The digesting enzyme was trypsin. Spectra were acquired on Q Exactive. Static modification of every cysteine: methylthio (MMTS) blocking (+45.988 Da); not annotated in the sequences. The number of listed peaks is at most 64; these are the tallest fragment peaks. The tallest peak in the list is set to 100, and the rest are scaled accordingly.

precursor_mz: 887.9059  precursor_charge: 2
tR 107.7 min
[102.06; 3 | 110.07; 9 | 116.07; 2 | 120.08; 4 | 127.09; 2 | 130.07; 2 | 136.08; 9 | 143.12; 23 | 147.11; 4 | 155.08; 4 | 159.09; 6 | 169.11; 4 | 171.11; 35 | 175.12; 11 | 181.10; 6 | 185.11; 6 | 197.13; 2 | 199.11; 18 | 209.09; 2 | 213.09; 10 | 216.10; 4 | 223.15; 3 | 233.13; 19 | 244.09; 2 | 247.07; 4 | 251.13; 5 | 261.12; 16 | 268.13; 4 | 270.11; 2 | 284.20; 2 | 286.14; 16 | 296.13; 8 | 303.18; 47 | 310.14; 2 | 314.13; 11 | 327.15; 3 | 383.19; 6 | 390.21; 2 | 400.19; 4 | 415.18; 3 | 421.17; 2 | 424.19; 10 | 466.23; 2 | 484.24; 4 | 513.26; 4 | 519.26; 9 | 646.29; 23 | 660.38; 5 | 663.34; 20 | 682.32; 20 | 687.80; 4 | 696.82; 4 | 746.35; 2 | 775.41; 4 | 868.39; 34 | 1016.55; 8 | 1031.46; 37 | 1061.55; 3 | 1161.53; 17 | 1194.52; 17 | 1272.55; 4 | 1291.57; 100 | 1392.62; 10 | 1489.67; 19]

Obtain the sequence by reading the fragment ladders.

Converting the precursor at m/z 887.9059 (2+) to neutral mass gives 1773.797 Da.

Starting from water plus a proton (19.018), the y series reads from the C-terminus:
y1 175.12: +156.10 = R
y2 303.18: +128.06 = Q
y4 519.26: +216.08 = tentatively D + T, or E + S, order unknown
y5 682.32: +163.06 = Y
y6 868.39: +186.07 = W
y7 1031.46: +163.07 = Y
y8 1194.52: +163.06 = Y
y9 1291.57: +97.05 = P
y10 1392.62: +101.05 = T
y11 1489.67: +97.05 = P
End of the y ladder to MH+: 285.13 = tentatively E + R, or V + W, order unknown

With a proton (1.007) as the starting point, the b ladder from the N-terminus reads:
b2 171.11: +170.10 = tentatively A + V, or G + L/I, order unknown
b3 286.14: +115.03 = D
b4 383.19: +97.05 = P
b5 484.24: +101.05 = T

What the steps support is <gap 170.10>DPTPYYWY<gap 216.08>QR; they leave the rest open.

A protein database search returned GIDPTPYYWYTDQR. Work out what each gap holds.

170.10 = GI (calculated 170.106)
216.08 = TD (calculated 216.075)
The whole peptide comes to 1773.800 Da, against 1773.797 measured.

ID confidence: 99%
Ion assignments: y1 (175.12), y2 (303.18), y4 (519.26), y5 (682.32), y6 (868.39), y7 (1031.46), y8 (1194.52), y9 (1291.57), y9^2 (646.29), y10 (1392.62), y10^2 (696.82), y11 (1489.67), b2 (171.11), b3 (286.14), b4 (383.19), b5 (484.24), y3-H2O (400.19), y10-H2O^2 (687.80), b3-H2O (268.13), b5-H2O (466.23), a2 (143.12), internal-DP (213.09), internal-DQ-CO (216.10), internal-DQ (244.09), internal-PY (261.12), internal-DPT (314.13), internal-PYY (424.19), imm(Y) (136.08)